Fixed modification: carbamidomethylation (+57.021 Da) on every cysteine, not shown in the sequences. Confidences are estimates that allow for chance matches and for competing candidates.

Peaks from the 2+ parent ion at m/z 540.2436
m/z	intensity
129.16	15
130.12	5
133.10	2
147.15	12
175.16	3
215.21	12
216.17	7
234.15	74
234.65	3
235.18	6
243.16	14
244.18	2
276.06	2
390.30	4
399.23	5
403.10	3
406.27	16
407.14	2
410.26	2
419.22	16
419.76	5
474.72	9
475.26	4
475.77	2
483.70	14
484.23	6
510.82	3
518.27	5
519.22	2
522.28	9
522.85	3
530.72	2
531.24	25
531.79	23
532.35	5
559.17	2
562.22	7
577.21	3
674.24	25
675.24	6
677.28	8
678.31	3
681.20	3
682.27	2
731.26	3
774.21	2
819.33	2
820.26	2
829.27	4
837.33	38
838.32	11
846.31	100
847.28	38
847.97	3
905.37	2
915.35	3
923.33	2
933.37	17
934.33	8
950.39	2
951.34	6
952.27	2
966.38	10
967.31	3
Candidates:
1) RIECDGDSK (prob. 99%)
Mods: only the fixed ones
Elemental formula: C41H70N14O18S
Bond coverage: 6 of 8
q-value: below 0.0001
Measured neutral mass: 1078.473 Da
Order not shown by the fragments: R1-E3
Peaks accounted for:
a1+ 129.16
y1+ 147.15
y2+ 234.15
b3+ 399.23
y4+ 406.27
y4+ isotope 407.14
b4+ 559.17
b5+ 674.24
b5+ isotope 675.24
y6+ 681.20
b6+ 731.26
b7-NH3+ 829.27
b7+ 846.31
b7+ isotope 847.28
b8-H2O+ 915.35
b8+ 933.37
b8+ isotope 934.33

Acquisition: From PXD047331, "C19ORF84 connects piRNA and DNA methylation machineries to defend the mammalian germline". Sample species: Mus musculus. The study examines how the piRNA pathway directs DNA methylation of young transposons in the male mouse germline, identifying C19ORF84 as a partner of SPOCD1 that links it to the de novo methylation machinery. Immunoprecipitation-mass spectrometry of tagged germline proteins was used to define interactors; this run is an HA-tagged DNMT3L pull-down. For digestion, trypsin was used. The measurements used Orbitrap Fusion Lumos as the mass spectrometer and HCD for fragmentation. Fragment tolerance: 0.5 m/z.